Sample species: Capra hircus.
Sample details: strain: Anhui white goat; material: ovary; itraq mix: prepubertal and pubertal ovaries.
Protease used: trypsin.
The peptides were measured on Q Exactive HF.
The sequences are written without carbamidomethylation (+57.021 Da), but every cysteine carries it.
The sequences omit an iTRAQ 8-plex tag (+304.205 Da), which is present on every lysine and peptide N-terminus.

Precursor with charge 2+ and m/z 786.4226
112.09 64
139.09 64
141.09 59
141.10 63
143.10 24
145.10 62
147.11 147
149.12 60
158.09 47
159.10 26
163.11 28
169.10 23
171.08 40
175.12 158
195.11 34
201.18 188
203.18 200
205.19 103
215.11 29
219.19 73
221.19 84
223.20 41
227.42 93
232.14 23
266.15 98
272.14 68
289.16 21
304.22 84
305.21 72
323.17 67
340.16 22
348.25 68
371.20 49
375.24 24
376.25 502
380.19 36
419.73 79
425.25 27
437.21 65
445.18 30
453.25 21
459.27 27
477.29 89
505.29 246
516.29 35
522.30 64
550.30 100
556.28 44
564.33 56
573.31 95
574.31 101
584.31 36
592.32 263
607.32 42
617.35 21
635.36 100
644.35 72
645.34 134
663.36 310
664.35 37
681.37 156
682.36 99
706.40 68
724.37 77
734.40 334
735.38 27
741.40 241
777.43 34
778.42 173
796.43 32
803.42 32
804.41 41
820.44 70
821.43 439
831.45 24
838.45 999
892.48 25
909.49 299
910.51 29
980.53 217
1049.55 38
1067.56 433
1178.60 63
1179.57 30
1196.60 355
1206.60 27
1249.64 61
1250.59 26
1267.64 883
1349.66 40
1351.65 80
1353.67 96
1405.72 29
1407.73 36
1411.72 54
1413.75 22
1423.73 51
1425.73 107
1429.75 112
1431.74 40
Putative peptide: AESAAPPAGGGLGGR
Conf.: 0.99
Calculated mass: 1570.8370 Da | Share of listed intensity explained: 61% | Backbone bonds with an ion: 13 of 14 | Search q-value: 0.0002 | Species: Capra hircus | Observed mass: 1570.831 Da
What each peak is: 112.09 [R-NH3 immonium] | 141.10 [internal AP-CO] | 158.09 [y(1)-NH3+] | 169.10 [internal AP] | 175.12 [y(1)+] | 195.11 [internal PP] | 215.11 [y(2)-NH3+] | 232.14 [y(2)+] | 266.15 [internal APP] | 272.14 [y(3)-NH3+] | 289.16 [y(3)+] | 323.17 [internal PPAG] | 340.16 [internal PAGGG] | 348.25 [a(1)+] | 371.20 [y(9)++] | 376.25 [b(1)+] | 380.19 [internal PPAGG] | 419.73 [y(10)++] | 437.21 [internal PPAGGG] | 453.25 [internal PAGGGL] | 459.27 [y(5)+] | 477.29 [a(2)+] | 505.29 [b(2)+] | 516.29 [y(6)+] | 556.28 [y(7)-NH3+] | 564.33 [a(3)+] | 573.31 [y(7)+] | 574.31 [b(3)-H2O+] | 592.32 [b(3)+] | 644.35 [y(8)+] | 645.34 [b(4)-H2O+] | 663.36 [b(4)+] | 724.37 [y(9)-NH3+] | 734.40 [b(5)+] | 741.40 [y(9)+] | 777.43 [prec-H2O++] | 821.43 [y(10)-NH3+] | 831.45 [b(6)+] | 838.45 [y(10)+] | 892.48 [y(11)-NH3+] | 909.49 [y(11)+] | 910.51 [b(7)-H2O+] | 980.53 [y(12)+] | 1049.55 [y(13)-H2O+] | 1067.56 [y(13)+] | 1178.60 [y(14)-H2O+] | 1179.57 [y(14)-NH3+] | 1196.60 [y(14)+]